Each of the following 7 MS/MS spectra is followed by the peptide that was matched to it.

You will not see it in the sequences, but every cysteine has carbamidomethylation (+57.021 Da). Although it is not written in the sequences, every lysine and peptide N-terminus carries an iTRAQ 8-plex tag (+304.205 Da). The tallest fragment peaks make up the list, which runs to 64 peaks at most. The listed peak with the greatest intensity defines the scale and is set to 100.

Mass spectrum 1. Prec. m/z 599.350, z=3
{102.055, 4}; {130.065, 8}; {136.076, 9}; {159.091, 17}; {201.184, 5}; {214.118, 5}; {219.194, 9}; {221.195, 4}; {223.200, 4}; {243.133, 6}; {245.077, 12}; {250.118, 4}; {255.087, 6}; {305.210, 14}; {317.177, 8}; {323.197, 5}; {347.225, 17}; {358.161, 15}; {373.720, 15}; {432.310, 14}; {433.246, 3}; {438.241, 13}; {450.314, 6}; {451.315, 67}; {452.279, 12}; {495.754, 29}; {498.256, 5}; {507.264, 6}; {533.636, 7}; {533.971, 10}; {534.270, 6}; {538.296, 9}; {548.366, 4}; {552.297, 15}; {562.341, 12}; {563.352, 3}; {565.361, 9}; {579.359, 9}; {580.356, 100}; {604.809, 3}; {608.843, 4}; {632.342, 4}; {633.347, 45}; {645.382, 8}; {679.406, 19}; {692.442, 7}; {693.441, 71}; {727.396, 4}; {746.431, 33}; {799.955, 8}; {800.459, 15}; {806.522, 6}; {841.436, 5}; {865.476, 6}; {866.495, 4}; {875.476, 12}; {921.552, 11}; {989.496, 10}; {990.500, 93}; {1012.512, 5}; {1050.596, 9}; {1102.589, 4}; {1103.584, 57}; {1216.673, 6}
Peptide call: NDVIEDIIEK, probability 99%
Peak annotations: 102.055 -> imm E; 243.133 -> int. IE; 245.077 -> int. ED; 305.210 -> tag ion; 347.225 -> y3++; 358.161 -> int. IED; 451.315 -> y1; 452.279 -> y5-H2O++; 562.341 -> y2-H2O; 580.356 -> y2; 633.347 -> b3; 693.441 -> y3; 746.431 -> b4; 806.522 -> y4; 875.476 -> b5; 921.552 -> y5; 990.500 -> b6; 1050.596 -> y6; 1103.584 -> b7; 1216.673 -> b8

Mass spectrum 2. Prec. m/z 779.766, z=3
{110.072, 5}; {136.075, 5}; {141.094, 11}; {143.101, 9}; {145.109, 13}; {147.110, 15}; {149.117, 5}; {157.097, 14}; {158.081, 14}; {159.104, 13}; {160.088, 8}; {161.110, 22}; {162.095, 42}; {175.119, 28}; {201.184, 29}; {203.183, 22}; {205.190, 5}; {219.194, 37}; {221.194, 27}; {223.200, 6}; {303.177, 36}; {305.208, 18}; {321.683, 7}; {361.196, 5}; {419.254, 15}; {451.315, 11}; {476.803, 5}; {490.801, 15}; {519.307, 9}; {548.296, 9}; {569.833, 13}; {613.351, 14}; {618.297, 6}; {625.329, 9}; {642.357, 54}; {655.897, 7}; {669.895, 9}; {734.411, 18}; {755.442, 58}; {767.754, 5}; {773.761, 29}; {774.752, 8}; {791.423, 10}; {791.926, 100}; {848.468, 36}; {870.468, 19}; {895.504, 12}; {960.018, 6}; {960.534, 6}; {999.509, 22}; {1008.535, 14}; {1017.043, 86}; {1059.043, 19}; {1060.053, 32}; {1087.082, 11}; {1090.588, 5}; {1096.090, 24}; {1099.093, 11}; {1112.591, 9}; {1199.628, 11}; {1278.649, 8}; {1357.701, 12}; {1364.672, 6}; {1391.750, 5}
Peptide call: NEKGTSLEDIPLEQR, probability 99%
Peak annotations: 175.119 -> y1; 303.177 -> y2; 321.683 -> y5++; 419.254 -> b1; 490.801 -> b3++; 519.307 -> b4++; 548.296 -> b2; 569.833 -> b5++; 613.351 -> b6++; 625.329 -> y5-NH3; 642.357 -> y5; 669.895 -> b7++; 734.411 -> b8++; 755.442 -> y6; 773.761 -> prec-H2O+++; 791.926 -> b9++; 848.468 -> b10++; 870.468 -> y7; 895.504 -> y13++; 960.018 -> y14++; 999.509 -> y8; 1112.591 -> y9; 1199.628 -> y10; 1357.701 -> y12

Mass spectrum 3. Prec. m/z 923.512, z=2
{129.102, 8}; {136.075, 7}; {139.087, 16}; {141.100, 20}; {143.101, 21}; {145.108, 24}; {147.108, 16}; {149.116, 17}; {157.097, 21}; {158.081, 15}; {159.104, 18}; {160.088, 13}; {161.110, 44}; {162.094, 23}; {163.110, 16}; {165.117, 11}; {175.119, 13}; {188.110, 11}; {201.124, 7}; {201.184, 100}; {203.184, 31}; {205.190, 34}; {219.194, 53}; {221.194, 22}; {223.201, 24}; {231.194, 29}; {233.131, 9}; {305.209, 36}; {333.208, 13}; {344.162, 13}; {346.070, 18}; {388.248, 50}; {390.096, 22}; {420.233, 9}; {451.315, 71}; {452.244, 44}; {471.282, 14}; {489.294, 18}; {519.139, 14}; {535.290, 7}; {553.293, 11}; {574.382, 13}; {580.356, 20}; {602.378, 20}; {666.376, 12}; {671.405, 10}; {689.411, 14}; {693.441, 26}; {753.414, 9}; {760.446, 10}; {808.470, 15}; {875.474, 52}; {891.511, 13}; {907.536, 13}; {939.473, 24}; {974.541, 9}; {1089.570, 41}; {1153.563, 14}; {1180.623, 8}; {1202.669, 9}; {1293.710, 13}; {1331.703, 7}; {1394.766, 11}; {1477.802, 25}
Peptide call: M[+15.9949]TLSADVDLEK, probability 99%
Peak annotations: 305.209 -> tag ion; 451.315 -> y1; 452.244 -> b1; 489.294 -> b2-CH4SO; 535.290 -> b2-H2O; 553.293 -> b2; 580.356 -> y2; 602.378 -> b3-CH4SO; 666.376 -> b3; 689.411 -> b4-CH4SO; 693.441 -> y3; 753.414 -> b4; 760.446 -> b5-CH4SO; 808.470 -> y4; 875.474 -> b6-CH4SO; 907.536 -> y5; 939.473 -> b6; 974.541 -> b7-CH4SO; 1089.570 -> b8-CH4SO; 1153.563 -> b8; 1180.623 -> y8; 1293.710 -> y9; 1394.766 -> y10

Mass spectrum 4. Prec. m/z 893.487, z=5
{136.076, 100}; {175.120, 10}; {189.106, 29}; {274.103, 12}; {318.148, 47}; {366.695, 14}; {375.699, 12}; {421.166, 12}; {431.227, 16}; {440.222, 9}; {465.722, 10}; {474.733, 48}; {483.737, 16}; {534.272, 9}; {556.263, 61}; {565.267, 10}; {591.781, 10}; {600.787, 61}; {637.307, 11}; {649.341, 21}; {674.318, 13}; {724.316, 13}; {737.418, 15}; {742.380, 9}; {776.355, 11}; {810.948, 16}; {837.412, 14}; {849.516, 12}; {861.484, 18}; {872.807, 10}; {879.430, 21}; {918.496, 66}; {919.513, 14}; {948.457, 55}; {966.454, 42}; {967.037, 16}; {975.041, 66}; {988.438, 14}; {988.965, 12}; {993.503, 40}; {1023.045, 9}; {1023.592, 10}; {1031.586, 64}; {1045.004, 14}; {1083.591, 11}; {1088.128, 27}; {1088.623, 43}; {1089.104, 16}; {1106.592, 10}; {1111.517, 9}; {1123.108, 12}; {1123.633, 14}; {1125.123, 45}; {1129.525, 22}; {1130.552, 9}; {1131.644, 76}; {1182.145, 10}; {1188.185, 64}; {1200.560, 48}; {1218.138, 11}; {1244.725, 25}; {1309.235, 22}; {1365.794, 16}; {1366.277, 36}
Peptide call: SAADTESYAFSADINQLLSLIINTFYSNKEIFLR, probability 90%
Peak annotations: 136.076 -> imm Y; 175.120 -> y1; 274.103 -> int. SAD; 649.341 -> b4; 737.418 -> y9++; 810.948 -> y10++; 861.484 -> y11++; 879.430 -> b6; 918.496 -> y12++; 948.457 -> b7-H2O; 966.454 -> b7; 975.041 -> y13++; 1031.586 -> y14++; 1088.128 -> y15++; 1088.623 -> y25+++; 1111.517 -> b8-H2O; 1123.108 -> y16-NH3++; 1129.525 -> b8; 1131.644 -> y16++; 1188.185 -> y17++; 1200.560 -> b9; 1244.725 -> y18++; 1365.794 -> y20++

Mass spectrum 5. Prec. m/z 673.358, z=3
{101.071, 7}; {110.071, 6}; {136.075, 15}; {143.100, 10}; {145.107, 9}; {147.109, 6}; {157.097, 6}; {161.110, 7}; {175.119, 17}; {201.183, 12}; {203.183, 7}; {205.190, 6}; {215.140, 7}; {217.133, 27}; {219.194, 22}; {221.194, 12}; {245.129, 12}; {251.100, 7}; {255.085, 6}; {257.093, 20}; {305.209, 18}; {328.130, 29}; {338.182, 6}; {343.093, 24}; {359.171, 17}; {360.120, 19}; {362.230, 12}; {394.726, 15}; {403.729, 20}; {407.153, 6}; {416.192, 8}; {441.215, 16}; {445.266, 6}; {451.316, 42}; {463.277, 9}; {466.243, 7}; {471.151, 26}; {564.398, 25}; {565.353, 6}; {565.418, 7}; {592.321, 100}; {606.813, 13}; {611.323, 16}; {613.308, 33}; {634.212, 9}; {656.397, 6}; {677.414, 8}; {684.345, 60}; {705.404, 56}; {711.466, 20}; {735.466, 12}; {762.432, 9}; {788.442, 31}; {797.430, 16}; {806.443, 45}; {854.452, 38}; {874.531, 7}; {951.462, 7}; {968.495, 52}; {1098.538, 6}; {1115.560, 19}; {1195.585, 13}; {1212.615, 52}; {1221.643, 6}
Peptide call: GTEITPFNGLAFQYR, probability 99%
Peak annotations: 101.071 -> imm Q; 136.075 -> imm Y; 175.119 -> y1; 215.140 -> int. IT; 217.133 -> int. PF-CO; 245.129 -> int. PF; 338.182 -> y2; 359.171 -> int. PFN; 362.230 -> b1; 416.192 -> int. PFNG; 445.266 -> b2-H2O; 463.277 -> b2; 466.243 -> y3; 592.321 -> b3; 606.813 -> y10++; 613.308 -> y4; 677.414 -> a4; 684.345 -> y5; 705.404 -> b4; 788.442 -> b5-H2O; 797.430 -> y6; 854.452 -> y7; 951.462 -> y8-NH3; 968.495 -> y8; 1098.538 -> y9-NH3; 1115.560 -> y9; 1195.585 -> y10-NH3; 1212.615 -> y10; 1221.643 -> b9

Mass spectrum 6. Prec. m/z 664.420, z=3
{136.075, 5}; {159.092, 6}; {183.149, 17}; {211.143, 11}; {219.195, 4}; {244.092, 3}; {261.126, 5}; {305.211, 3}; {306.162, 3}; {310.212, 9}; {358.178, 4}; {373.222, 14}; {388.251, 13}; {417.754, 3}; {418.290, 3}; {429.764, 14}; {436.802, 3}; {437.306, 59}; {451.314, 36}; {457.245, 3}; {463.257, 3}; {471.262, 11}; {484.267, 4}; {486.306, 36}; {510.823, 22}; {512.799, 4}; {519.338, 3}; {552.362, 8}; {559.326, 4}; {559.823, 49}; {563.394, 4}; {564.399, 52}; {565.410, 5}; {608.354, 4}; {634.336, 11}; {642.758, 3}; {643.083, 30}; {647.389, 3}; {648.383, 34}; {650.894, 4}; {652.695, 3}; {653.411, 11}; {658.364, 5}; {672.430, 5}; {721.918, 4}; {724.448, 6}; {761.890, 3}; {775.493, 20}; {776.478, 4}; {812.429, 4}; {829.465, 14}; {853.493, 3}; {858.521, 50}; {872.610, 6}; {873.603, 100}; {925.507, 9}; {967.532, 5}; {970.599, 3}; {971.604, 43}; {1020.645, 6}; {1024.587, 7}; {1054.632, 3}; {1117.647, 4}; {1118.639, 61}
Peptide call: TLEPLLM[+15.9949]PLVLK, probability 99%
Peak annotations: 183.149 -> int. PL-CO; 211.143 -> int. PL; 261.126 -> int. LM[+15.9949]; 305.211 -> tag ion; 310.212 -> int. PLV; 358.178 -> int. LM[+15.9949]P; 437.306 -> y5++; 451.314 -> y1; 457.245 -> int. M[+15.9949]PLV; 471.262 -> int. PLLM[+15.9949]; 510.823 -> y6++; 519.338 -> b2; 564.399 -> y2; 643.083 -> prec-CH4SO+++; 648.383 -> b3; 672.430 -> y9++; 858.521 -> b5; 873.603 -> y5; 971.604 -> b6; 1020.645 -> y6; 1118.639 -> b7

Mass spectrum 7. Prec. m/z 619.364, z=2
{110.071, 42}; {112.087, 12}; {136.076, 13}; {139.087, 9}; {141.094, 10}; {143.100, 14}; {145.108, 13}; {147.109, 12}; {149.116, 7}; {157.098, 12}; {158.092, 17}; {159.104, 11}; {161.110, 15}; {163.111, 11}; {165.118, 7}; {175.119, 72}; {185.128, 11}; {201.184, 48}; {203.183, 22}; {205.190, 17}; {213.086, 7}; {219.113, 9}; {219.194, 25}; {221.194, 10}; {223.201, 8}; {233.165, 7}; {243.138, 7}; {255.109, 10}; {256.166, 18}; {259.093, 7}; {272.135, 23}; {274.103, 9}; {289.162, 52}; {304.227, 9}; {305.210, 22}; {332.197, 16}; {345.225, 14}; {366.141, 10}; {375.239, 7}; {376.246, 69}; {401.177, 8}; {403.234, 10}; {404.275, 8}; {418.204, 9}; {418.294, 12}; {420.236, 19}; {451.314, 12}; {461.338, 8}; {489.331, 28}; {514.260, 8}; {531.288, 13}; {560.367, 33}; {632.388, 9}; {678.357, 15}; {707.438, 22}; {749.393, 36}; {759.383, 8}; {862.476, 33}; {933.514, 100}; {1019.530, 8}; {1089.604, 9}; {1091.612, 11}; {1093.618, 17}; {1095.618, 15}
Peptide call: AIAFLENR, probability 99%
Peak annotations: 112.087 -> imm R-NH3; 158.092 -> y1-NH3; 175.119 -> y1; 272.135 -> y2-NH3; 289.162 -> y2; 305.210 -> tag ion; 332.197 -> int. IAF; 376.246 -> b1; 401.177 -> y3-NH3; 418.204 -> y3; 461.338 -> a2; 489.331 -> b2; 514.260 -> y4-NH3; 531.288 -> y4; 560.367 -> b3; 678.357 -> y5; 707.438 -> b4; 749.393 -> y6; 862.476 -> y7

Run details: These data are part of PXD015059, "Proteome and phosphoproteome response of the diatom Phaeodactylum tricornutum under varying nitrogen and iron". Sample species: Phaeodactylum tricornutum. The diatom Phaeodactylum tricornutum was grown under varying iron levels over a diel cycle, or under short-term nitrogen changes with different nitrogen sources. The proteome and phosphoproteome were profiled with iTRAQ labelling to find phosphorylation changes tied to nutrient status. Cleavage enzyme: trypsin. What were the spectra measured on? LTQ Orbitrap Velos.